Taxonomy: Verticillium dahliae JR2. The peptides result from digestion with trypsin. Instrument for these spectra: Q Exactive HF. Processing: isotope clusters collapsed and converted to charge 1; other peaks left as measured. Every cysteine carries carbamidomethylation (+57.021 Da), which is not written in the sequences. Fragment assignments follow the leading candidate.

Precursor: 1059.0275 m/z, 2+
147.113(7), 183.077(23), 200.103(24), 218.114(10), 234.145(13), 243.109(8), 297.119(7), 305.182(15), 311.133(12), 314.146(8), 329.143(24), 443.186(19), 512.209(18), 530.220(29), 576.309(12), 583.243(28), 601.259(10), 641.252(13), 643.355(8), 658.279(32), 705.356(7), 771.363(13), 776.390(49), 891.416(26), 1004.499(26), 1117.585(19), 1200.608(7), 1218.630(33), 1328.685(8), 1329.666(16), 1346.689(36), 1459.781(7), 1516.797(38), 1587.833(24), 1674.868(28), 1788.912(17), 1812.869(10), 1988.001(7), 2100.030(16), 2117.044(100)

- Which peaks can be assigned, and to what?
  - 147.11: y1 +K
- 234.15: y2 +S
- 305.18: y3 +A
- 576.31: y5 +RD
- 705.36: y6 +E
- 776.39: y7 +A
- 891.42: y8 +D
- 1004.50: y9 +L
- 1117.59: y10 +L
- 1218.63: y11 +T
- 1346.69: y12 +Q
- 1459.78: y13 +I
- 1516.80: y14 +G
- 1587.83: y15 +A
- 1674.87: y16 +S
- 1788.91: y17 +N
- 1988.00: y19 +AQ
- 329.14: b3 +[Acetyl]-SAQ
- 443.19: b4 +N
- 530.22: b5 +S
- 601.26: b6 +A
- 658.28: b7 +G
- 771.36: b8 +I
- 1812.87: b17
- 1328.69: y12-H2O
- 1329.67: y12-NH3
- 183.08: b2-H2O
- 311.13: b3-H2O
- 512.21: b5-H2O
- 583.24: b6-H2O
- 641.25: b7-NH3
- 2117.04: precursor
- 200.10: internal AQ
- 243.11: internal QN
- 314.15: internal AQN

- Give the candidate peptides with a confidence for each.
  1. [Acetyl]-SAQNSAGIQTLLDAERDASK: confident, 99%

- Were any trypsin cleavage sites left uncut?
  Yes; the enzyme missed 1, after R16.

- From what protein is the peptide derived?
  V-type proton ATPase subunit G (BJF96_g1553, A0A2J8DPF1), residues 2 to 21.

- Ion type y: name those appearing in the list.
  y1, y2, y3, y5, y6, y7, y8, y9, y10, y11, y12, y13, y14, y15, y16, y17 and y19.

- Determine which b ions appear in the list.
  b3, b4, b5, b6, b7, b8 and b17.